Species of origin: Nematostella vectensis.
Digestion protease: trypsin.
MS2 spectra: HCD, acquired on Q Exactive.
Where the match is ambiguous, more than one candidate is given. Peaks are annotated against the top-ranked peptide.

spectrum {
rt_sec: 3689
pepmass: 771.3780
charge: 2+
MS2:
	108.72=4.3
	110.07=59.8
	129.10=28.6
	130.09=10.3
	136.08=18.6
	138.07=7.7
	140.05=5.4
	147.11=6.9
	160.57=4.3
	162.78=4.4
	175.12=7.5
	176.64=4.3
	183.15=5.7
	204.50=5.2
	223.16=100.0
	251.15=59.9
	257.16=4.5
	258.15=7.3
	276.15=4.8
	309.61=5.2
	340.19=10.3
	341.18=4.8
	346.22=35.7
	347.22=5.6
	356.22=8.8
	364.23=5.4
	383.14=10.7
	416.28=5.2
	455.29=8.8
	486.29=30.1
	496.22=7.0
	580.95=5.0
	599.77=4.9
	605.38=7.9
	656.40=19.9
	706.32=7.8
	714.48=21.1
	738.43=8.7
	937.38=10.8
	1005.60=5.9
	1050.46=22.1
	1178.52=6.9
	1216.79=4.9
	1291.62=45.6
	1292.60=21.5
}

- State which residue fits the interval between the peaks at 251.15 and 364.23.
  gap=113.08; residue=leucine or isoleucine (L/I); residue mass=113.08

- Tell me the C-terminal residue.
  It is lysine (K).

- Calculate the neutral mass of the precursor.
  A neutral mass of 1540.741 Da follows from (m/z − 1.00728) × 2.

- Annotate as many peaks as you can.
  147.11: y1; 706.32: y6; 937.38: y8; 1050.46: y9; 1178.52: y10; 1291.62: y11; 251.15: b2; 364.23: b3; 605.38: b5; 129.10: y1-H2O; 130.09: y1-NH3; 257.16: y2-H2O; 258.15: y2-NH3; 346.22: b3-H2O; 223.16: a2; 110.07: imm(H)

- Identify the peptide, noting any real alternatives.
  #1 HILQIC[Carbamidomethyl]ANMDAQK (confidence 0.99)

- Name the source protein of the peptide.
  RNA helicase (NEMVEDRAFT_v1g95706, A7RWA7), residues 184 to 196.

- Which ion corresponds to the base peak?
  The identity of the m/z 223.16 peak is a2: the first 2 residues (HI), charge 1+, minus CO.

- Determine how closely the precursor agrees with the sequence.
  Calc. m/z 771.3818, error -4.9 ppm.

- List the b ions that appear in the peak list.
  b2, b3 and b5.